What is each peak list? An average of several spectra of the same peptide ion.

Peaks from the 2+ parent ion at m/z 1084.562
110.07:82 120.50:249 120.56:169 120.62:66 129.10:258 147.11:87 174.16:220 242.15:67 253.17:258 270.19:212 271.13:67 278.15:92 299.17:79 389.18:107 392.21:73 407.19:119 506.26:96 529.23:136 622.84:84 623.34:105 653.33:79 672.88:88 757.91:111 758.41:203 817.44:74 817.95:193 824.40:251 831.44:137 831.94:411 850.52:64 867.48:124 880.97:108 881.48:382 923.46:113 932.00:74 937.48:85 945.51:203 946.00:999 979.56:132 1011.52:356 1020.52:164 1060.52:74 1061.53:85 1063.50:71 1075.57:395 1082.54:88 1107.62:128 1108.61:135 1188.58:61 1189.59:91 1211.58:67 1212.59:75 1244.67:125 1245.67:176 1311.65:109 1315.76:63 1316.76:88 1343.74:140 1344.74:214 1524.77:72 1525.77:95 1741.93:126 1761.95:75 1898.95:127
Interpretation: LRPGAELLEGAHVGN(+0.98)FVEMK
Chance of being right: 99%
Mods: deamidation on N15
Chemical formula: C96H154N26O29S
Monoisotopic mass: 2167.1096 Da
Intensity explained: 63%
Ion assignments:
- 110.07: Imm-H
- 129.10: y1-H2O
- 147.11: y1
- 253.17: b2-NH3
- 270.19: b2
- 278.15: y2
- 389.18: y3-H2O
- 407.19: y3
- 506.26: y4
- 622.84: b12^2
- 623.34: b12^2 isotope
- 653.33: y5
- 758.41: b15^2
- 831.94: b16^2
- 850.52: b8
- 881.48: b17^2
- 937.48: b18-NH3^2
- 946.00: b18^2
- 979.56: b9
- 1011.52: b19^2
- 1061.53: y9
- 1075.57: p-H2O^2
- 1107.62: b11
- 1108.61: b11 isotope
- 1189.59: y11
- 1244.67: b12
- 1245.67: b12 isotope
- 1315.76: a13
- 1316.76: a13 isotope
- 1343.74: b13
- 1344.74: b13 isotope
- 1761.95: b17
- 1898.95: y18

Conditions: The analysed material came from Escherichia coli. MS/MS fragmentation: HCD.